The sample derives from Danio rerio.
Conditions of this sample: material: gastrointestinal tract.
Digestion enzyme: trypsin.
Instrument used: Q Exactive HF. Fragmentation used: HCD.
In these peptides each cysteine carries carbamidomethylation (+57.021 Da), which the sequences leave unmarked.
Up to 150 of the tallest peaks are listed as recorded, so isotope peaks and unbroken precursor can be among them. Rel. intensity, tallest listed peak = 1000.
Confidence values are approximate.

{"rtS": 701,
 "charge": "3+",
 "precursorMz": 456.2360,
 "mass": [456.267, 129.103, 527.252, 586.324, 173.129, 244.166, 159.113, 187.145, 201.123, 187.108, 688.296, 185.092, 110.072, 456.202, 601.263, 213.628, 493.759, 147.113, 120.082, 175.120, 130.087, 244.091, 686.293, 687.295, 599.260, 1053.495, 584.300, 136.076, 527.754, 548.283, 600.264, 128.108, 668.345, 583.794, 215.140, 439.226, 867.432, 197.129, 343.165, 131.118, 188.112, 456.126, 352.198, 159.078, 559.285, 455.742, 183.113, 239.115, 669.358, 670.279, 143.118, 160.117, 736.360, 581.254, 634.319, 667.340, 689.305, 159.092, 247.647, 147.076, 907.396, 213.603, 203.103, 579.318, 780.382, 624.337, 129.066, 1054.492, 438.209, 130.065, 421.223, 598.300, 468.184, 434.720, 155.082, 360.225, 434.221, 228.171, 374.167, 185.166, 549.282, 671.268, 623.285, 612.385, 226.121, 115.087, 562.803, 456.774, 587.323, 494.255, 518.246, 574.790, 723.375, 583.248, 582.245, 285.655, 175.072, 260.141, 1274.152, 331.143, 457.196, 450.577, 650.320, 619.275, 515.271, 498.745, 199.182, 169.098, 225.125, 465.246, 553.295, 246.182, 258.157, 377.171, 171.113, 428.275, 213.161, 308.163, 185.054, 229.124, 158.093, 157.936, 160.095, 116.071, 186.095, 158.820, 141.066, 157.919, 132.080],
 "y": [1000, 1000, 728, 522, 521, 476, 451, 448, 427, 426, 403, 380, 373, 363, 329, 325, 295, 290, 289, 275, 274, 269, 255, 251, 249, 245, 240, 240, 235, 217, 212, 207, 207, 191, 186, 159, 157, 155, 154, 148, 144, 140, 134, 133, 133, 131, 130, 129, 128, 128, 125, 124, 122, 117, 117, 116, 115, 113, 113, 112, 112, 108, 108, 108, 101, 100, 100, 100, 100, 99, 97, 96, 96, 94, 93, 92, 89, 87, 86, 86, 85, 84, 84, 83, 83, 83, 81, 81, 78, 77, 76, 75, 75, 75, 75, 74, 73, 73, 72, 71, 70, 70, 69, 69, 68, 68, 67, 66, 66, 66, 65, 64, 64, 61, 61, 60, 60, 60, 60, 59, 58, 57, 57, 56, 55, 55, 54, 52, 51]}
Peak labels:
* 147.113 = y1
* 246.182 = y2
* 360.225 = y3
* 586.324 = y5
* 723.375 = y6
* 867.432 = y8
* 434.221 = y8²⁺
* 498.745 = y9²⁺
* 1053.495 = y10
* 527.252 = y10²⁺
* 583.794 = y11²⁺
* 634.319 = y12²⁺
* 201.123 = b2
* 129.103 = y1-H2O
* 130.087 = y1-NH3
* 228.171 = y2-H2O
* 518.246 = y10-H2O²⁺
* 574.790 = y11-H2O²⁺
* 183.113 = b2-H2O
* 173.129 = a2
* 244.091 = int(GEG)
* 343.165 = int(ENV)
* 110.072 = H immonium
* 434.720 = y8²⁺ M+1
* 527.754 = y10²⁺ M+1
* 584.300 = y11²⁺ M+1
* 587.323 = y5 M+1
* 1054.492 = y10 M+1
Proposed peptides:
1. VTIGEGSHPENVK	99%
PTMs: none; Elemental formula: C58H95N17O21; Monoisotopic mass: 1365.6888 Da; Mass error: -2.0 ppm; From protein: Filamin-C isoform X1 (flncb, A0AC58J9J5); Organism: Danio rerio